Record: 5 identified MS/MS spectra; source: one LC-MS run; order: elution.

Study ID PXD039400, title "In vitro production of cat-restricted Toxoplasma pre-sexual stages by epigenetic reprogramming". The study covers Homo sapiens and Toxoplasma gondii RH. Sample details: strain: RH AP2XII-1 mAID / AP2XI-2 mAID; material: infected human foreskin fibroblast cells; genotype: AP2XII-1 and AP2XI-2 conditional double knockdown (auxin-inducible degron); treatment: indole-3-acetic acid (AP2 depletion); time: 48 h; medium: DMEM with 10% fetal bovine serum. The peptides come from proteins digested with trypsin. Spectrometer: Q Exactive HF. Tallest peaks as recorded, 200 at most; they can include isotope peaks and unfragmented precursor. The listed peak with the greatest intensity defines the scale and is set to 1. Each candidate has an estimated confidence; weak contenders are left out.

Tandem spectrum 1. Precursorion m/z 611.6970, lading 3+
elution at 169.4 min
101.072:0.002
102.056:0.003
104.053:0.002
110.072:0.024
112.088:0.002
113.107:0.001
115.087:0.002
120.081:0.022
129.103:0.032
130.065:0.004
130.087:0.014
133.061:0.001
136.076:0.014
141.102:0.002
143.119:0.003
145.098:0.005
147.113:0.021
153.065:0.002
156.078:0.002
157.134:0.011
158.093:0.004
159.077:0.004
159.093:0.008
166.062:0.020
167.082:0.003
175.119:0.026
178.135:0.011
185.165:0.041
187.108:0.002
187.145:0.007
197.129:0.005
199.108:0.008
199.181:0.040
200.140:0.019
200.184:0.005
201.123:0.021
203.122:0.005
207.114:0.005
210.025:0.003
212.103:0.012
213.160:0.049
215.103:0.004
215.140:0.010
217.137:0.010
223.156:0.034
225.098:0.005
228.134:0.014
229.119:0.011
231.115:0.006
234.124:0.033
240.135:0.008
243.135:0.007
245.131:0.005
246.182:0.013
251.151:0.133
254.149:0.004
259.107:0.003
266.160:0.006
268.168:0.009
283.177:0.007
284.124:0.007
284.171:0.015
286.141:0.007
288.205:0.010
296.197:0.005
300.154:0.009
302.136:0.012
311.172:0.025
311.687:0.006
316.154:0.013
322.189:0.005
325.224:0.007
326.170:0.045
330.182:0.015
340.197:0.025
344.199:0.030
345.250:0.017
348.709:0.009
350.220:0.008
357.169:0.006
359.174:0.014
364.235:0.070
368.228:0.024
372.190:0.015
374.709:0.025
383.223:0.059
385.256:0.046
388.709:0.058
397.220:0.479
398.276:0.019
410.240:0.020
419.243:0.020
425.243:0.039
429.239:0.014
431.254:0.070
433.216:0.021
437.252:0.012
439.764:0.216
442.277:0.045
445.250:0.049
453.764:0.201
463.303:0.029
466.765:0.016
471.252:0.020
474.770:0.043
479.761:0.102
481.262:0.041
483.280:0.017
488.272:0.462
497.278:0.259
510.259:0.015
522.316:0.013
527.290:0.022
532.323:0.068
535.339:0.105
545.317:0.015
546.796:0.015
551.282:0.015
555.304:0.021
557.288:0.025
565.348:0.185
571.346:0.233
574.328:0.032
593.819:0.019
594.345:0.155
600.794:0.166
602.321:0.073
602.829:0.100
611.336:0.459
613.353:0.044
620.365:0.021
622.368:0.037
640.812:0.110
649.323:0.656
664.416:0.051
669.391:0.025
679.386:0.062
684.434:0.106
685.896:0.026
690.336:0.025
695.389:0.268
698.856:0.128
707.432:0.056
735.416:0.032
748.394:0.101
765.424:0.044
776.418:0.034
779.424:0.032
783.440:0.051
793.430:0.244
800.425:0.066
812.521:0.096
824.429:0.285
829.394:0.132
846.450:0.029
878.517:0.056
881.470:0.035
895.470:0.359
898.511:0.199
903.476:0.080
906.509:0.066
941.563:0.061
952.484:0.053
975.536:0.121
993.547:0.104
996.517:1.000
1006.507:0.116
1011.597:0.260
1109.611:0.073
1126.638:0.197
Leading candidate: LHLVMINAEKLPEVVK
Chance of being right: 90%
Calculated mass: 1832.0594 Da; Source protein: Putative thioredoxin (BN1205_038570, B6KPH1); Order taken from the database: L1-H2, N7-A8, P12-E13
Fragment annotation: imm(E) = 102.06, imm(M) = 104.05, imm(H) = 110.07, y1-H2O = 129.10, y1-NH3 = 130.09, y1 = 147.11, a2 = 223.16, y2 = 246.18, b2 = 251.15, y3 = 345.25, b3 = 364.24, b4 = 463.30, y10-NH3^2 = 555.30, y5 = 571.35, b5 = 594.35, y11^2 = 620.37, y6 = 684.43, y12^2 = 685.90, b6 = 707.43, y13^2 = 735.42, y14-NH3^2 = 783.44, y7 = 812.52, y8 = 941.56, y10-NH3 = 1109.61, y10 = 1126.64
Probably mixed in: LLTAEYFPLR/2 at m/z 611.85, with y1 = 175.12, y2 = 288.21, y3 = 385.26, y4 = 532.32, y5 = 695.39, y6 = 824.43, y7 = 895.47, y8 = 996.52

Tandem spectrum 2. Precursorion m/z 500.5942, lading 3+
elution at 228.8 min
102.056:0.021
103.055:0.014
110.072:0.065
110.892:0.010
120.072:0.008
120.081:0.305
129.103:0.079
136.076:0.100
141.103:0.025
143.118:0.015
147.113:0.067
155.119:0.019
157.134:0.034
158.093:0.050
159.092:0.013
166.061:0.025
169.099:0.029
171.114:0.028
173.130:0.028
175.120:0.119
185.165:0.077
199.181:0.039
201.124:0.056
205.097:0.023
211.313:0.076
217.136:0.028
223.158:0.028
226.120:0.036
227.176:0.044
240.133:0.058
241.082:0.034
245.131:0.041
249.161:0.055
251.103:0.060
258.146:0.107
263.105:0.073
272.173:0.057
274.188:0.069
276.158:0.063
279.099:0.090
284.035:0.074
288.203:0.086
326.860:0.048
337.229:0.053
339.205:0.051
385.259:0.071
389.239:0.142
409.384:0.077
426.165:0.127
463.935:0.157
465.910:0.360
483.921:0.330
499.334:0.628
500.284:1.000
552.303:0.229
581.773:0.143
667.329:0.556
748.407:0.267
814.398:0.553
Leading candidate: VLGTDSLFDYLEK
Chance of being right: 99%
Calculated mass: 1498.7555 Da; Source protein: non-specific serine/threonine protein kinase (BN1205_049920, B9QP11); Order taken from the database: V1-L7
Fragment annotation: imm(E) = 102.06, imm(F) = 120.08, y1-H2O = 129.10, imm(Y) = 136.08, int(LG-CO) = 143.12, y1 = 147.11, int(LG) = 171.11, int(SL-CO) = 173.13, a2 = 185.17, int(SL) = 201.12, int(DY-CO) = 251.10, y2-H2O = 258.15, y2 = 276.16, int(DY) = 279.10, y3 = 389.24, int(FDY) = 426.17, y4 = 552.30, y5 = 667.33, y6 = 814.40

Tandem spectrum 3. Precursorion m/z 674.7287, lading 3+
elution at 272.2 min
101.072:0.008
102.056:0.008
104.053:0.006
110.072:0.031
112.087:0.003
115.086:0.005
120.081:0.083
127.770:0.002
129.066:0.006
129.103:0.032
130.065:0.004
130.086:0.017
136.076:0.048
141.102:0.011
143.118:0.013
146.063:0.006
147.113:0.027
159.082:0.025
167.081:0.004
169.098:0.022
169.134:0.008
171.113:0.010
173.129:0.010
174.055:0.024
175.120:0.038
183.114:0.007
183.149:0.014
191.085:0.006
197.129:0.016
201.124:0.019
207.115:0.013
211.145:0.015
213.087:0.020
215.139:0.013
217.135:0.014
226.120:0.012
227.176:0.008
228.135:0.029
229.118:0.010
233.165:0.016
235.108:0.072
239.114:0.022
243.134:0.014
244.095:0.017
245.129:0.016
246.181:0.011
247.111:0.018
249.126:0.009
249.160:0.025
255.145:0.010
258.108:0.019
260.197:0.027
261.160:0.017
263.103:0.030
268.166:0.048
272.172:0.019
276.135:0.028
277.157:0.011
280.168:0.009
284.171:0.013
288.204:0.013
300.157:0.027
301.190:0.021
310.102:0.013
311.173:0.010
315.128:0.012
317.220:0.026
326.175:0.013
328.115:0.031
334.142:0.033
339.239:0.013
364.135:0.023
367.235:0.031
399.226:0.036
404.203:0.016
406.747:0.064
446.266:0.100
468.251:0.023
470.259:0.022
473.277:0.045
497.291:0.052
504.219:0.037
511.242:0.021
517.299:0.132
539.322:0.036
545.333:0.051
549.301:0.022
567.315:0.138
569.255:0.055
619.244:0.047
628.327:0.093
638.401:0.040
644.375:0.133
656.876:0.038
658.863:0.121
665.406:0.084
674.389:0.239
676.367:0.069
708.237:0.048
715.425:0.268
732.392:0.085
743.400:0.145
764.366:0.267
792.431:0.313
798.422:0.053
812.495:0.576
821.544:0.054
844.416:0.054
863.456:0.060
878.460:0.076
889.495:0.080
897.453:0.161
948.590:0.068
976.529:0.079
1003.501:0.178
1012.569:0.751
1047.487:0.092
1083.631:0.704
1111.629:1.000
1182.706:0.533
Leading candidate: DFALLRPAAGVVPAVVEAVK
Chance of being right: 99%
Calculated mass: 2021.1673 Da; Source protein: Armadillo/beta-catenin family repeat-containing protein (BN1205_013090, A0A0F7UST5); Order taken from the database: D1-F2, L4-G10, A14-V15
Fragment annotation: imm(E) = 102.06, imm(R-NH3) = 112.09, imm(F) = 120.08, y1-H2O = 129.10, y1-NH3 = 130.09, y1 = 147.11, int(AGV) = 228.14, a2 = 235.11, y2 = 246.18, b2 = 263.10, int(VPA) = 268.17, int(VEA) = 300.16, y3 = 317.22, b3 = 334.14, int(VVPA) = 367.24, int(AVVE) = 399.23, y8^2 = 406.75, y4 = 446.27, y5 = 545.33, int(PAVVEA) = 567.32, y7 = 715.43, y8 = 812.50, b10 = 1012.57, a11 = 1083.63, b11 = 1111.63

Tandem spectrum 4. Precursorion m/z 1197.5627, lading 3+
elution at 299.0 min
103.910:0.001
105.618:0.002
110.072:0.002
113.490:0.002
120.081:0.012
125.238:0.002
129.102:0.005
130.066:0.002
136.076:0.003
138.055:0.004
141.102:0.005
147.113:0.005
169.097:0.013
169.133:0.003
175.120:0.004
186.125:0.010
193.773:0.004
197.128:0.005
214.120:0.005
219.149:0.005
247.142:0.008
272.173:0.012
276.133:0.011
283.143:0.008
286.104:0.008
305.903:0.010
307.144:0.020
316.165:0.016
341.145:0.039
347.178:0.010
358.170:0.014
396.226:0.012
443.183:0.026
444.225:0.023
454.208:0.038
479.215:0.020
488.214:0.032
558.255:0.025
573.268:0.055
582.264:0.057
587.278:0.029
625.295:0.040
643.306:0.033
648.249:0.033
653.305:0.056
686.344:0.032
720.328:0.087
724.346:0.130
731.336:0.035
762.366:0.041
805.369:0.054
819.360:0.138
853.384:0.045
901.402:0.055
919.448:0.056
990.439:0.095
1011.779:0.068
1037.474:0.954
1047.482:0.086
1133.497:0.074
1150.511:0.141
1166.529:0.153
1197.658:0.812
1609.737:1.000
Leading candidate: NVNDSIQFAC[Carbamidomethyl]PENFVVFPAFQEPSEAAQFC[Carbamidomethyl]K
Chance of being right: 90%
Calculated mass: 3589.6282 Da; Source protein: SAG-related sequence protein SRS48K (TGVEG_441960, V4YIR2); Order taken from the database: N1-V2, N3-D4, S5-I6, Q7-F17, P18-Q21, P23-S24
Fragment annotation: imm(F) = 120.08, y1-H2O = 129.10, int(PA-CO) = 141.10, y1 = 147.11, int(PA) = 169.10, a2 = 186.13, b2 = 214.12, int(FV-CO) = 219.15, int(FV) = 247.14, int(QF) = 276.13, y2 = 307.14, int(FPA) = 316.17, int(PEN) = 341.15, b4 = 443.18, int(PAFQ) = 444.23, y3 = 454.21, int(PENF) = 488.21, int(PAFQE) = 573.27, y4 = 582.26, int(PENFV) = 587.28, b6-H2O = 625.30, b6 = 643.31, y5 = 653.31, y6 = 724.35, y14^2 = 805.37, y7 = 853.38, b8-NH3 = 901.40, y16-H2O^2 = 919.45, y9 = 1037.47, y10 = 1166.53, y14 = 1609.74

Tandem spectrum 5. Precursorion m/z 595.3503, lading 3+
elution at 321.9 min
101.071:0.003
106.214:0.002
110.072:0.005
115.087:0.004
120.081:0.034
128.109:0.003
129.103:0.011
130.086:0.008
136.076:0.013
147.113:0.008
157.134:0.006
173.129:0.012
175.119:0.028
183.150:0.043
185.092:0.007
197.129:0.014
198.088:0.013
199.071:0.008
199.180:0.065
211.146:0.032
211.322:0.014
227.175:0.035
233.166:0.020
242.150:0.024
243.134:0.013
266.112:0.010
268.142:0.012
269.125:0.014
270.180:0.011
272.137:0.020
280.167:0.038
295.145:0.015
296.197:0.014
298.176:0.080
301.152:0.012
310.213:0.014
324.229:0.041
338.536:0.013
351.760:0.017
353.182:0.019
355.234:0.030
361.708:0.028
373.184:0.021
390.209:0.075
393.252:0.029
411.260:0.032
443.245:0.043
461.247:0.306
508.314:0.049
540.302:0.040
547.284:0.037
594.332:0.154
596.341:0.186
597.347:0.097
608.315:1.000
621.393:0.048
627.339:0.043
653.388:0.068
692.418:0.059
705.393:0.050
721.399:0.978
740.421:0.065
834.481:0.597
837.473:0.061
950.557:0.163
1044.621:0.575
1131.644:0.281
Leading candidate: ILESPLSPIIIFATNR
Chance of being right: 99%
Calculated mass: 1783.0244 Da; Source protein: RuvB-like helicase (BN1205_070360, B6KS88); Order taken from the database: E3-S4, T14-N15
Fragment annotation: imm(F) = 120.08, y1 = 175.12, int(PL-CO) = 183.15, int(SP) = 185.09, a2 = 199.18, int(PL) = 211.15, b2 = 227.18, int(LE) = 243.13, y2-NH3 = 272.14, int(SPL-H2O) = 280.17, int(SPL) = 298.18, int(PII) = 324.23, y3-NH3 = 373.18, y3 = 390.21, int(LSPI) = 411.26, b4 = 443.25, y4 = 461.25, int(PLSPI) = 508.31, b5 = 540.30, y5 = 608.32, int(PLSPII) = 621.39, b6 = 653.39, y6 = 721.40, b7 = 740.42, y7 = 834.48, b8 = 837.47, b9 = 950.56, y9 = 1044.62, y10 = 1131.64